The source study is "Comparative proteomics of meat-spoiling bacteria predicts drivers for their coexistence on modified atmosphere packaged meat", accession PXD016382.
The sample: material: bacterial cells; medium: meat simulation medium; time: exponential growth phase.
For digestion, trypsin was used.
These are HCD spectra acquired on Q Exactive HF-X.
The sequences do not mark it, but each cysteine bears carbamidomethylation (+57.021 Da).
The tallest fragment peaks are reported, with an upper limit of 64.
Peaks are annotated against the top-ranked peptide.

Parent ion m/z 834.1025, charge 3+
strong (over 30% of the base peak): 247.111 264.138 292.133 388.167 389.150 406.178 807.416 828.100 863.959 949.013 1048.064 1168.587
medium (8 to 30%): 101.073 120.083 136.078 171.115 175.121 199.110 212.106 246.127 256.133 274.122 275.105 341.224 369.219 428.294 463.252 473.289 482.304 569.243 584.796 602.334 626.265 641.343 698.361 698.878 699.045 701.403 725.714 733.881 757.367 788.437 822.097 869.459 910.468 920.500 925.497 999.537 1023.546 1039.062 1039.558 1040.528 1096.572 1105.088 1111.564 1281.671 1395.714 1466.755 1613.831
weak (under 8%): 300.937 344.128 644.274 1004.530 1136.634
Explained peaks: y1+ at 175.121; y4+ at 473.289; y5+ at 602.334; y6+ at 701.403; y7+ at 788.437; y8+ at 925.497; y8++ at 463.252; y9+ at 1040.528; y10+ at 1111.564; y11+ at 1168.587; y11++ at 584.796; y12+ at 1281.671; y12++ at 641.343; y13+ at 1395.714; y13++ at 698.361; y14+ at 1466.755; y14++ at 733.881; y15+ at 1613.831; y15++ at 807.416; y16++ at 863.959; y17++ at 920.500; y18++ at 949.013; y19++ at 999.537; y20++ at 1048.064; y20+++ at 699.045; y21++ at 1105.088; b2+ at 292.133; b3+ at 406.178; y20-H2O++ at 1039.062; y20-NH3++ at 1039.558; y21-NH3++ at 1096.572; b2-H2O+ at 274.122; b2-NH3+ at 275.105; b3-H2O+ at 388.167; b3-NH3+ at 389.150; b6-NH3+ at 644.274; b7-NH3+ at 757.367; b8-H2O+ at 869.459; a1+ at 101.073; a2+ at 264.138; precursor-H2O+++ at 828.100; internal GL at 171.115; internal PT at 199.110; internal NP at 212.106; internal PTG at 256.133; internal PTGL at 369.219; internal PTGLI at 482.304; imm F at 120.083; imm Y at 136.078
Likeliest peptide: QYNPTGLIFANLGADHSVENALR, firm
Formula: C110H170N32O35
Mass error: +14.0 ppm
Share of listed intensity explained: 87%
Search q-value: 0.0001
Protein match: Isopentenyl-diphosphate delta-isomerase (fni, A0A5F0MF57)
Taxon: Carnobacterium divergens
Order taken from the database: Q1-Y2, N20-L22